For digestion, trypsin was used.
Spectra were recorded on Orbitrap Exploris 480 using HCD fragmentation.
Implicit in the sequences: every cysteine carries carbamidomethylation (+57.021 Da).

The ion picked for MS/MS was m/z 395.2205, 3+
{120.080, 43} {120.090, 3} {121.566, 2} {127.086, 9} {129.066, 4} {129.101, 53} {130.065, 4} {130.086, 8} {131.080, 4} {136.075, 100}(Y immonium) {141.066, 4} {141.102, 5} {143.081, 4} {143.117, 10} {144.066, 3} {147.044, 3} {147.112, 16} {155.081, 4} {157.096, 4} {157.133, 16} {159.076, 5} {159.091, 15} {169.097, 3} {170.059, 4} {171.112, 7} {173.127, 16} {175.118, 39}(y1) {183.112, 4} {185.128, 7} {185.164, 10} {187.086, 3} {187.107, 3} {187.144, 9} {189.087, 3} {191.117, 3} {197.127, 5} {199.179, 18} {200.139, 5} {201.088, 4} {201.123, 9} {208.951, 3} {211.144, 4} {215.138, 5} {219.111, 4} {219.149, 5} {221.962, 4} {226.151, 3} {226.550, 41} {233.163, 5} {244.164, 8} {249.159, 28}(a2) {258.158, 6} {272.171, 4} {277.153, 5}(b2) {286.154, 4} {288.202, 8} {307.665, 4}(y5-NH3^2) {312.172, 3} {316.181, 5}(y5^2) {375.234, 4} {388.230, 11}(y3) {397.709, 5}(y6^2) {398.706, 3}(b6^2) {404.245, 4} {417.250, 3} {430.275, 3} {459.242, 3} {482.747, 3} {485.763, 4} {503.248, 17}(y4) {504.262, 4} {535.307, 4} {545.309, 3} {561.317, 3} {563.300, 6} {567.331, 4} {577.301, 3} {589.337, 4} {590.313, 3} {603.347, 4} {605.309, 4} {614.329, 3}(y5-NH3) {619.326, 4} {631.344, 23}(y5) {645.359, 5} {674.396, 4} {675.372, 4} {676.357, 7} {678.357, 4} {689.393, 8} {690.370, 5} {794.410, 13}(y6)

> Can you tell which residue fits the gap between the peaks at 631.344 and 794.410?
For a gap of 163.066, the match is tyrosine (Y), with residue mass 163.063.

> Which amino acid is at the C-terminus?
Arginine (R).

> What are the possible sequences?
* YLLYKDVNR (firm, 98%)

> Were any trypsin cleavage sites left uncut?
No cut occurred after K5, so the count is 1.

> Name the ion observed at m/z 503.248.
m/z 503.248 is due to y4, that is, the last 4 residues (DVNR), charge 1+.

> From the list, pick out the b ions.
b2 and b6.